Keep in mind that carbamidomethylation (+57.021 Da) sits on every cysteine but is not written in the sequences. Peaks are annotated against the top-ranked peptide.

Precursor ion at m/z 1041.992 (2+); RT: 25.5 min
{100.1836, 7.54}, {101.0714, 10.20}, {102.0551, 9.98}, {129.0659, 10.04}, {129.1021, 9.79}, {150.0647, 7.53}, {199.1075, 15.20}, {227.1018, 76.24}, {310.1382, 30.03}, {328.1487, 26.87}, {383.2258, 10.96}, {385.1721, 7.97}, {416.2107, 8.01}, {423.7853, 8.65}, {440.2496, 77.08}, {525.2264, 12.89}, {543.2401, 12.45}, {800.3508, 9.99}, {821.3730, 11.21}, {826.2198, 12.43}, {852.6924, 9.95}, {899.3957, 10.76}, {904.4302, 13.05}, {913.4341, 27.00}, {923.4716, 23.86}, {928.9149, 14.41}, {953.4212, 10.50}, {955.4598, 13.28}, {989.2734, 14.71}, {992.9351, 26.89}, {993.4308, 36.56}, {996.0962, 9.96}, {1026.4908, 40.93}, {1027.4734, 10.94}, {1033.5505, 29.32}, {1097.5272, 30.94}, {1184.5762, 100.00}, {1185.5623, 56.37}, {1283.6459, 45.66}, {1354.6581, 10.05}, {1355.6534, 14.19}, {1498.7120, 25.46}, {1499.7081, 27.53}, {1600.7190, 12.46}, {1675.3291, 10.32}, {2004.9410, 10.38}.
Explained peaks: 383.2258 -> y3 +PTR(+10) | 440.2496 -> y4 +G | 955.4598 -> y8 | 1026.4908 -> y9 +A | 1097.5272 -> y10 +A | 1184.5762 -> y11 +S | 1283.6459 -> y12 +V | 1354.6581 -> y13 +A | 1498.7120 -> y15 +GS | 913.4341 -> y18++ +PET | 129.0659 -> b2 +GA | 800.3508 -> b9 | 899.3957 -> b10 +V | 904.4302 -> y18-H2O++ | 101.0714 -> a2 | 199.1075 -> internal-PT | 227.1018 -> internal-EP | 310.1382 -> internal-PET-H2O | 328.1487 -> internal-PET | 385.1721 -> internal-PETG | 543.2401 -> internal-PETGSA | 102.0551 -> imm E | 1355.6534 -> y13 iso1 | 1499.7081 -> y15 iso1
Interpretation: GAEPETGSAVSAAQCQVGPTR(+10)
Confidence: 99%
Mods: a heavy SILAC label on R21
Elemental formula: C77[13C]6H137N23[15N]4O33S
Calculated mass: 2081.9676 Da
Intensity explained: 65%
Cleavages seen: 11 of 20
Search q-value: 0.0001
Organism: Homo sapiens
Precursor neutral mass: 2081.969 Da
Order not fixed by the main ion series: G1-A2, P4-T6, G7-S8, Q14-V17, P19-R21

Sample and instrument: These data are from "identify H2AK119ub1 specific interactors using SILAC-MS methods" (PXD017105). The sample is from Homo sapiens. Protease: trypsin. Acquisition: HCD on Q Exactive.